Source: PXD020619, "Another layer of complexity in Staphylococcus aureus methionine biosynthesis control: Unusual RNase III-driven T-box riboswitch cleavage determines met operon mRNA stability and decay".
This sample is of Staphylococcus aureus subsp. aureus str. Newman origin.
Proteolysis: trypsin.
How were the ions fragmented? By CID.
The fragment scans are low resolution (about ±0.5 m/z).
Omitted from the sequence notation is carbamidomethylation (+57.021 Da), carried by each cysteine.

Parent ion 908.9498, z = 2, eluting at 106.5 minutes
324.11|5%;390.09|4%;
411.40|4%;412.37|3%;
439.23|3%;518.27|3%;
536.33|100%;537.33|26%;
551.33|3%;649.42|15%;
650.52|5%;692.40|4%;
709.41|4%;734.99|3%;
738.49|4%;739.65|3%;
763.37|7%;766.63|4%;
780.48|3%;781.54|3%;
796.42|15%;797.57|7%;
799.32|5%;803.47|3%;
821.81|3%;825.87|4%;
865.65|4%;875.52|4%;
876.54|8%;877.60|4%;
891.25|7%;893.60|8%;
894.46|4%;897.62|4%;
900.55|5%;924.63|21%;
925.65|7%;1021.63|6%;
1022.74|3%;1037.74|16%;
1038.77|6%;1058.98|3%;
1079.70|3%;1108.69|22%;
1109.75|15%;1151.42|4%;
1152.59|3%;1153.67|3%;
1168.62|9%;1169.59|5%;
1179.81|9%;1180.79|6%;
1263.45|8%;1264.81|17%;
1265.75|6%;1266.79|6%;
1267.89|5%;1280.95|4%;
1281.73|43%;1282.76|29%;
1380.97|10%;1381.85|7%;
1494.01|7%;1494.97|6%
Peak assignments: 439.23 -> y3 +YEK, 536.33 -> y4 +P, 649.42 -> y5 +I, 796.42 -> y6 +F, 924.63 -> y7 +Q, 1037.74 -> y8 +I, 1108.69 -> y9 +A, 1179.81 -> y10 +A, 1266.79 -> y11 +S, 1380.97 -> y12 +N, 1494.01 -> y13 +I, 324.11 -> b2 +YC, 551.33 -> b4 +IN, 709.41 -> b6 +SA, 780.48 -> b7 +A, 893.60 -> b8 +I, 1021.63 -> b9 +Q, 1168.62 -> b10 +F, 1281.73 -> b11 +I, 692.40 -> b6-NH3, 763.37 -> b7-NH3, 875.52 -> b8-H2O, 876.54 -> b8-NH3, 1264.81 -> b11-NH3, 537.33 -> y4 iso1, 650.52 -> y5 iso1, 797.57 -> y6 iso1, 877.60 -> b8-NH3 iso1, 894.46 -> b8 iso1, 925.65 -> y7 iso1, 1022.74 -> b9 iso1, 1038.77 -> y8 iso1, 1109.75 -> y9 iso1, 1169.59 -> b10 iso1, 1180.79 -> y10 iso1, 1265.75 -> b11-NH3 iso1, 1267.89 -> y11 iso1, 1282.76 -> b11 iso1, 1381.85 -> y12 iso1, 1494.97 -> y13 iso1
Rank 1: YCINSAAIQFIPYEK
Confidence: 99%
PTMs: only the fixed ones | Chemical formula: C84H125N19O24S | Calculated mass: 1815.8866 Da | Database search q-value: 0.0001 | Protein match: Peptide methionine sulfoxide reductase MsrB (msrB, A6QGX4) | Residues: 113-127 | Residues whose order the peaks leave open: Y1-C2, Y13-K15